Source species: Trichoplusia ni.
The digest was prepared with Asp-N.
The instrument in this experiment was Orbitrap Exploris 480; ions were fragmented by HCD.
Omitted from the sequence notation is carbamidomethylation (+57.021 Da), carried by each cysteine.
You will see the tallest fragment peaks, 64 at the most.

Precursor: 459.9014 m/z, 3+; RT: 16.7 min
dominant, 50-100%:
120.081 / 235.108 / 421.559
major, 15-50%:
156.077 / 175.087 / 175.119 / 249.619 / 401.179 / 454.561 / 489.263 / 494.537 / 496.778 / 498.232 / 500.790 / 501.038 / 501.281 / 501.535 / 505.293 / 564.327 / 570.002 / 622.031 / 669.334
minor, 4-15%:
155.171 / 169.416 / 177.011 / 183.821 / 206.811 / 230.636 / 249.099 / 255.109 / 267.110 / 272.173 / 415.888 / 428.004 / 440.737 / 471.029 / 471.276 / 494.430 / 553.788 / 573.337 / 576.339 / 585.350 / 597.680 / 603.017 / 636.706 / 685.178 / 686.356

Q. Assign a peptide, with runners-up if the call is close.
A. DREPPPPERER
Estimated confidence: very strong, 99%

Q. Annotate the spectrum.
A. 175.12: y1; 230.64: y3(2+); 249.62: b4(2+); 255.11: b2-NH3; 401.18: b3; 421.56: y10(3+); 440.74: y7(2+); 489.26: y8(2+); 498.23: b4; 553.79: y9(2+); 669.33: y5-NH3; 686.36: y5